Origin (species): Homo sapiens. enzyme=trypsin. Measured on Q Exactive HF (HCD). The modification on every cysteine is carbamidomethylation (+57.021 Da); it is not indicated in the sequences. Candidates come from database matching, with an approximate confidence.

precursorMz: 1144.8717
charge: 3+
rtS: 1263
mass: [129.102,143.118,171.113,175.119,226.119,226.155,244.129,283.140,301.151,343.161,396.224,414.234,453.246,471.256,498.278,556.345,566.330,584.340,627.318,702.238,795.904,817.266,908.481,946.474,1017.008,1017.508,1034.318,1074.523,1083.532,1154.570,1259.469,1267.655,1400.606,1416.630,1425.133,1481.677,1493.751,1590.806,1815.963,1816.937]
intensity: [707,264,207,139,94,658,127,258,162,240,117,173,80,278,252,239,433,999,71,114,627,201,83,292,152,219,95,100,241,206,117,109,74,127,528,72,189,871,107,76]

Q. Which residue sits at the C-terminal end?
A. R (arginine).

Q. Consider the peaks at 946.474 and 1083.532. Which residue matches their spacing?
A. Subtraction gives 137.058, which matches the residue mass of histidine (H) (137.059).

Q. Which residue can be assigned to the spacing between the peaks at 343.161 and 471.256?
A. That is a gap of 128.095, so it matches lysine (K) (residue mass 128.095).

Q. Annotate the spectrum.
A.
175.119  y1 +R
498.278  y4 +HSV
627.318  y5 +E
946.474  y8 +GYV
1083.532  y9 +H
1154.570  y10 +A
1267.655  y11 +I
1493.751  y13 +PE
1590.806  y14 +P
795.904  y14^2+
1815.963  y16 +PK
908.481  y16^2+
1017.008  y18^2+ +GC
1074.523  y19^2+ +D
1425.133  y25^2+
1481.677  y26^2+ +L
171.113  b2 +AV
343.161  b4 +GD
471.256  b5 +K
584.340  b6 +L
1400.606  b13
1416.630  y25-NH3^2+
453.246  b5-H2O
566.330  b6-H2O
143.118  a2
556.345  a6
226.155  int. PK
244.129  int. DK
301.151  int. GDK
414.234  int. GDKL
702.238  int. PECEAD
1017.508  y18^2+ isotope

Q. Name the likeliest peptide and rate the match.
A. AVGDKLPECEADDGCPKPPEIAHGYVEHSVR [very high]

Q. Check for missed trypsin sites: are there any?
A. 1, after K5.

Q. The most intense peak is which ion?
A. At m/z 584.340 the ion is b6, which denotes the first 6 residues (AVGDKL), charge 1+.

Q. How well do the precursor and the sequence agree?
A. The theoretical m/z is 1144.8698, which gives an error of +1.7 ppm.